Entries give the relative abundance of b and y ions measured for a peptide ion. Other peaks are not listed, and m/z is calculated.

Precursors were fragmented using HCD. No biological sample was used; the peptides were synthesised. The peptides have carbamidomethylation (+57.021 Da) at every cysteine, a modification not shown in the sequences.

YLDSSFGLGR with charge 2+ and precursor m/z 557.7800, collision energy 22
175.119 (rel. 9) <y1>, 232.140 (rel. 59) <y2>, 277.155 (rel. 380) <b2>, 345.224 (rel. 13) <y3>, 392.182 (rel. 131) <b3>,
402.246 (rel. 104) <y4>, 419.706 (rel. 7) <y8²⁺>, 476.248 (rel. 27) <y9²⁺>, 479.214 (rel. 37) <b4>, 549.314 (rel. 123) <y5>,
566.246 (rel. 27) <b5>, 636.346 (rel. 116) <y6>, 713.314 (rel. 16) <b6>, 723.378 (rel. 183) <y7>, 770.336 (rel. 7) <b7>,
838.405 (rel. 999) <y8>, 883.420 (rel. 14) <b8>, 940.441 (rel. 2) <b9>, 951.489 (rel. 89) <y9>

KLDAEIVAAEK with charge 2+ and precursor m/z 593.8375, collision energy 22
147.113 (rel. 253) <y1>, 242.186 (rel. 284) <b2>, 276.155 (rel. 108) <y2>, 347.193 (rel. 141) <y3>, 357.213 (rel. 184) <b3>,
418.230 (rel. 167) <y4>, 420.745 (rel. 98) <b8²⁺>, 428.250 (rel. 46) <b4>, 517.298 (rel. 120) <y5>, 630.382 (rel. 173) <y6>,
759.425 (rel. 204) <y7>, 769.445 (rel. 114) <b7>, 830.462 (rel. 365) <y8>, 840.483 (rel. 130) <b8>, 911.520 (rel. 212) <b9>,
945.489 (rel. 999) <y9>, 1040.562 (rel. 335) <b10>, 1058.573 (rel. 993) <y10>

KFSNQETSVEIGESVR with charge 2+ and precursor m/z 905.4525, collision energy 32
175.119 (rel. 324) <y1>, 274.187 (rel. 57) <y2>, 276.171 (rel. 284) <b2>, 361.219 (rel. 392) <y3>, 363.203 (rel. 184) <b3>,
477.246 (rel. 44) <b4>, 547.283 (rel. 685) <y5>, 605.304 (rel. 35) <b5>, 660.367 (rel. 541) <y6>, 734.347 (rel. 135) <b6>,
789.410 (rel. 641) <y7>, 835.394 (rel. 41) <b7>, 888.479 (rel. 412) <y8>, 975.511 (rel. 616) <y9>, 1076.558 (rel. 999) <y10>,
1150.537 (rel. 109) <b10>, 1205.601 (rel. 708) <y11>, 1263.622 (rel. 40) <b11>, 1333.659 (rel. 288) <y12>, 1447.702 (rel. 189) <y13>,
1534.734 (rel. 492) <y14>, 1536.718 (rel. 58) <b14>, 1681.803 (rel. 152) <y15>

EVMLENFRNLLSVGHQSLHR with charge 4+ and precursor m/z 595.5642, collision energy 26
175.119 (rel. 41) <y1>, 229.118 (rel. 111) <b2>, 312.178 (rel. 11) <y2>, 360.159 (rel. 22) <b3>, 378.544 (rel. 7) <y10³⁺>,
389.209 (rel. 39) <y6²⁺>, 417.720 (rel. 47) <y7²⁺>, 425.262 (rel. 7) <y3>, 467.254 (rel. 28) <y8²⁺>, 506.287 (rel. 65) <y13³⁺>,
510.770 (rel. 190) <y9²⁺>, 512.294 (rel. 51) <y4>, 555.310 (rel. 65) <y14³⁺>, 567.312 (rel. 174) <y10²⁺>, 593.324 (rel. 358) <y15³⁺>,
623.854 (rel. 15) <y11²⁺>, 636.338 (rel. 999) <y16³⁺>, 640.353 (rel. 82) <y5>, 674.033 (rel. 804) <y17³⁺>, 680.876 (rel. 41) <y12²⁺>,
717.713 (rel. 832) <y18³⁺>, 723.874 (rel. 7) <b12²⁺>, 750.736 (rel. 37) <y19³⁺>, 777.411 (rel. 23) <y6>, 834.433 (rel. 40) <y7>,
933.501 (rel. 12) <y8>, 954.003 (rel. 7) <y16²⁺>, 1020.533 (rel. 15) <y9>

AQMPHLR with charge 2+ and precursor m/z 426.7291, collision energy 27
175.119 (rel. 62) <y1>, 200.103 (rel. 802) <b2>, 261.661 (rel. 133) <y4²⁺>, 288.203 (rel. 40) <y2>, 327.181 (rel. 123) <y5²⁺>,
331.143 (rel. 62) <b3>, 391.211 (rel. 25) <y6²⁺>, 425.262 (rel. 55) <y3>, 522.315 (rel. 999) <y4>, 565.255 (rel. 7) <b5>,
653.355 (rel. 642) <y5>, 678.339 (rel. 6) <b6>, 781.414 (rel. 9) <y6>

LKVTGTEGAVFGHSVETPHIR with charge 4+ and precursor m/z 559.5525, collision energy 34
175.119 (rel. 351) <y1>, 213.135 (rel. 42) <y3²⁺>, 242.186 (rel. 605) <b2>, 261.661 (rel. 308) <y4²⁺>, 288.203 (rel. 119) <y2>,
312.185 (rel. 81) <y5²⁺>, 341.255 (rel. 361) <b3>, 359.193 (rel. 158) <y9³⁺>, 376.706 (rel. 41) <y6²⁺>, 378.200 (rel. 57) <y10³⁺>,
393.721 (rel. 40) <b8²⁺>, 425.262 (rel. 206) <y3>, 427.223 (rel. 162) <y11³⁺>, 442.302 (rel. 35) <b4>, 460.246 (rel. 54) <y12³⁺>,
499.324 (rel. 63) <b5>, 502.932 (rel. 40) <y14³⁺>, 522.315 (rel. 749) <y4>, 538.282 (rel. 494) <b16³⁺>, 538.286 (rel. 494) <y9²⁺>,
566.797 (rel. 418) <y10²⁺>, 600.372 (rel. 122) <b6>, 623.362 (rel. 361) <y5>, 632.318 (rel. 99) <y18³⁺>, 640.331 (rel. 799) <y11²⁺>,
665.341 (rel. 34) <y19³⁺>, 689.865 (rel. 411) <y12²⁺>, 725.383 (rel. 227) <y13²⁺>, 729.414 (rel. 39) <b7>, 752.405 (rel. 512) <y6>,
753.894 (rel. 999) <y14²⁺>, 786.436 (rel. 135) <b8>, 818.416 (rel. 376) <y15²⁺>, 851.473 (rel. 414) <y7>, 857.473 (rel. 278) <b9>,
868.939 (rel. 142) <y16²⁺>, 897.450 (rel. 479) <y17²⁺>, 938.505 (rel. 759) <y8>, 947.974 (rel. 208) <y18²⁺>, 956.541 (rel. 80) <b10>,
1075.564 (rel. 110) <y9>, 1132.586 (rel. 187) <y10>, 1279.654 (rel. 157) <y11>

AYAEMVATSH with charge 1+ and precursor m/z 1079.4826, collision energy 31
156.077 (rel. 759) <y1>, 235.108 (rel. 206) <b2>, 243.109 (rel. 553) <y2>, 306.145 (rel. 302) <b3>, 344.156 (rel. 773) <y3>,
415.194 (rel. 999) <y4>, 435.187 (rel. 617) <b4>, 514.262 (rel. 337) <y5>, 566.228 (rel. 551) <b5>, 645.302 (rel. 221) <y6>,
665.296 (rel. 445) <b6>, 736.333 (rel. 221) <b7>, 774.345 (rel. 116) <y7>, 845.382 (rel. 122) <y8>